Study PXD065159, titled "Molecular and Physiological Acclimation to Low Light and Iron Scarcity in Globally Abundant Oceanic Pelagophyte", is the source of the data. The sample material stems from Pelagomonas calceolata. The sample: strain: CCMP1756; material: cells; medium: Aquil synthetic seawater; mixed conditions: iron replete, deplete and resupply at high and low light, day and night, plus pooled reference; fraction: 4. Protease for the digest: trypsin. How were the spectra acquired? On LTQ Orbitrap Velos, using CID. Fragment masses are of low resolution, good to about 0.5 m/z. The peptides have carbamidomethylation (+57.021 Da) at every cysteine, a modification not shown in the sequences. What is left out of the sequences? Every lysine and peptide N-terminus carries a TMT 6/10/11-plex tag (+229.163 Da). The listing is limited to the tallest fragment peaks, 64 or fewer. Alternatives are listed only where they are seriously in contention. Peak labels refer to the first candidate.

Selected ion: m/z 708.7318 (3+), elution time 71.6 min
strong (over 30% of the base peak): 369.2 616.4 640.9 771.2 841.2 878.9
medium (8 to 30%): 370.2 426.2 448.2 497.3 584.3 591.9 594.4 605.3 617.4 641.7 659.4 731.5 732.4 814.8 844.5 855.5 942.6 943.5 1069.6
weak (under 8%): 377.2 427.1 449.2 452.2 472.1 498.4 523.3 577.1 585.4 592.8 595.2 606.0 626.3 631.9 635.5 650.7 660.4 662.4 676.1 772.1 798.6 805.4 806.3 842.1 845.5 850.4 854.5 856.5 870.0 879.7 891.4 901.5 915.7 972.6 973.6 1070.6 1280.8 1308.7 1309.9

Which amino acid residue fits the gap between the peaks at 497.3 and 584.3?
It works out to 87.0, which fits serine (S) (residue mass 87.0).

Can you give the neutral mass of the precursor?
2123.174 Da, where the mass equals 3 times (m/z − 1.00728).

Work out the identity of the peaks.
y3	369.2
y3 isotope	370.2
b1	377.2
y4	426.2
y4 isotope	427.1
b2	448.2
b2 isotope	449.2
y5	497.3
y5 isotope	498.4
y6	584.3
y6 isotope	585.4
y12++	591.9
b11++	605.3
b4	616.4
b4 isotope	617.4
b12-H2O++	631.9
y13++	635.5
b12++	640.9
a5	659.4
y7	731.5
y7 isotope	732.4
b14++	771.2
b15-H2O++	805.4
b15++	814.8
b16-H2O++	841.2
y8	844.5
y8 isotope	845.5
b7	855.5
b7 isotope	856.5
b17++	878.9
b8	942.6
b8 isotope	943.5
y10	972.6
b12	1280.8

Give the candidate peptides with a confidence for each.
FAPAAPASPLGALFSAGPPR
Match probability: 99%

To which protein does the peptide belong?
Sulfotransferase domain-containing protein (PECAL_3P28080, A0A8J2SIL6), residues 443 to 462 (not unique: other genes encoding it, 1).

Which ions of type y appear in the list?
y3, y4, y5, y6, y7, y8, y10, y12 and y13.

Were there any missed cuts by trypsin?
The peptide contains none.

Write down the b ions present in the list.
b1, b2, b4, b7, b8, b11, b12, b14, b15 and b17.